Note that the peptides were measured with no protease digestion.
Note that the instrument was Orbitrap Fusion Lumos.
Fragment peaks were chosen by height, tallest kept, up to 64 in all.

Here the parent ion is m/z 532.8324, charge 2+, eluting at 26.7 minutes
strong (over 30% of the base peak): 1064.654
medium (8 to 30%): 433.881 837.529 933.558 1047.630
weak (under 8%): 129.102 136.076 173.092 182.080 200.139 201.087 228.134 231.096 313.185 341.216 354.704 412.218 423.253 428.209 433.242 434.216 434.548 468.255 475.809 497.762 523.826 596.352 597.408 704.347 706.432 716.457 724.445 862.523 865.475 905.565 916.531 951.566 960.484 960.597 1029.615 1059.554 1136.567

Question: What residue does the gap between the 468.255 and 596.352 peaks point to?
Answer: The observed gap, 128.097, agrees with the residue mass of lysine (K), 128.095.

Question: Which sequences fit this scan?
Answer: NLLKKHQAL
Probability: 0.99

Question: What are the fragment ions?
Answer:
468.255,y4+
596.352,y5+
724.445,y6+
837.529,y7+
475.809,y8++
228.134,b2+
341.216,b3+
597.408,b5+
862.523,b7+
933.558,b8+
313.185,y3-H2O+
716.457,b6-H2O+
423.253,b7-NH3++
916.531,b8-NH3+
200.139,a2+
905.565,a8+
523.826,parent-H2O++
1064.654,parent+

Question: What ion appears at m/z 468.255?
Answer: m/z 468.255 = y4+; the last 4 residues (HQAL), charge 1+.

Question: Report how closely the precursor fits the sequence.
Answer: 0.0 ppm, based on a calculated m/z of 532.8324.

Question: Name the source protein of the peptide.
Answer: Spectrin alpha chain, non-erythrocytic 1 (SPTAN1, Q13813), residues 821 to 829.